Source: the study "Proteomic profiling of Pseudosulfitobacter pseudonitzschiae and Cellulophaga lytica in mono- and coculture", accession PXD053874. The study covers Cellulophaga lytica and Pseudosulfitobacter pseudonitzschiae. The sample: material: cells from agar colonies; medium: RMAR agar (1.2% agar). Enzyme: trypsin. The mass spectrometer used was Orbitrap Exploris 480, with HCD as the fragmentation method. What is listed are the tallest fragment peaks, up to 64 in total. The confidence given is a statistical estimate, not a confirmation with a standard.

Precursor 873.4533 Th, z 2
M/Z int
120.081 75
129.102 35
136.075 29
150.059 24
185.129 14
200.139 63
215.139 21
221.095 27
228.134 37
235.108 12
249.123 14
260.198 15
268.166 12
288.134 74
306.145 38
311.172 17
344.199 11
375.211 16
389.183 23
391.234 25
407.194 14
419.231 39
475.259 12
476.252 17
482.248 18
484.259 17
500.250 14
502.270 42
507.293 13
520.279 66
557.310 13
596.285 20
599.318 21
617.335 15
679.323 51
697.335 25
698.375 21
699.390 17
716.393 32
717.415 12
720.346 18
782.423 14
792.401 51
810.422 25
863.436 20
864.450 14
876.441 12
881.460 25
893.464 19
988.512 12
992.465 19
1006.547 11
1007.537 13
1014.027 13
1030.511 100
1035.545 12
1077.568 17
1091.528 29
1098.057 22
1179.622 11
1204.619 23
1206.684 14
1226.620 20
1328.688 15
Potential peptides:
#1 ASFITPVPGGVGPMTIAM [99%]
Monoisotopic mass: 1744.8892 Da
Mass error: +1.6 ppm
Matched intensity: 45%
Bond coverage: 9 of 17
Source protein: Bifunctional protein FolD (folD, F0RF32)
Residues: 261-278
Species: Cellulophaga lytica
Measured neutral mass: 1744.892 Da
Peptide ends: one end was not made by the enzyme
What each peak is: y1 at 150.059, y2 at 221.095, y7 at 720.346, y9 at 876.441, y11 at 1030.511, y13 at 1226.620, b3 at 306.145, b4 at 419.231, b5 at 520.279, b6 at 617.335, b7 at 716.393, b3-H2O at 288.134, b5-H2O at 502.270, b6-H2O at 599.318, a4 at 391.234, precursor-H2O^2 at 864.450, int(IA) at 185.129, int(IT) at 215.139, int(SF) at 235.108, int(VPGG) at 311.172, int(PVPGGV) at 507.293, immonium F at 120.081